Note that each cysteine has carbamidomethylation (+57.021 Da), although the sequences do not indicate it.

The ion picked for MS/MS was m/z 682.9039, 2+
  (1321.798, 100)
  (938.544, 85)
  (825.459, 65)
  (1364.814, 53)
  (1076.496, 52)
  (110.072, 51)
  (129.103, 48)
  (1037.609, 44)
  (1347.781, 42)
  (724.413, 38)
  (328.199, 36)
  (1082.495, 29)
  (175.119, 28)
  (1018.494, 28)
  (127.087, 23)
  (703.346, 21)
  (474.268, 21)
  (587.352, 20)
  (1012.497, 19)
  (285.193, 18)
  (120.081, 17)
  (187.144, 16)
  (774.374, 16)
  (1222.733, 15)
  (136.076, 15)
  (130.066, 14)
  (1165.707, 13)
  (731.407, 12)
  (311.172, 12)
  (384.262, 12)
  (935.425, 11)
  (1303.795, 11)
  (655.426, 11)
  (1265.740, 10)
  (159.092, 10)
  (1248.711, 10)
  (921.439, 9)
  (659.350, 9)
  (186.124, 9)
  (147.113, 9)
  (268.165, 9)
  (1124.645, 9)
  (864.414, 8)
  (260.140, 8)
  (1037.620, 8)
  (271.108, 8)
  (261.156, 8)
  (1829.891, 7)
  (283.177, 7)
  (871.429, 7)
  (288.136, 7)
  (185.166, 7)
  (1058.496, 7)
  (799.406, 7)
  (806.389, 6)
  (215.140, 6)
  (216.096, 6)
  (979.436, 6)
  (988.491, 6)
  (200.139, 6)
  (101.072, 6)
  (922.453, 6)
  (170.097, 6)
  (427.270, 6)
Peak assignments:
- y1, 175.119
- y4, 474.268
- y5, 587.352
- y6, 724.413
- y7, 825.459
- y8, 938.544
- y9, 1037.609
- y11, 1265.740
- b3, 328.199
- b4, 427.270
- y11-NH3, 1248.711
- b3-NH3, 311.172
- a2, 129.103
- internal K[+43.0058]VL, 384.262
- imm H, 110.072
Ranked matches:
1. VGK[+43.0058]VLTHLGLER: moderate, 65%
2. [+43.0058]-VGKVLTHLGLER: very low, 20%
Positional isomers that this scan does not fully resolve.

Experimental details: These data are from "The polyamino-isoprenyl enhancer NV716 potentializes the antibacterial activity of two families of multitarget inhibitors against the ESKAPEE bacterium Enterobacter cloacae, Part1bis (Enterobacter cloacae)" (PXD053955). The material is from Enterobacter cloacae. The sample: strain: ATCC 23355; material: cell lysate; extract: streptavidin enrichment of click-labelled proteins. Cleaved with trypsin. Mass spectrometer used: Q Exactive Plus. The software merged each recognised isotope cluster into one peak at charge 1.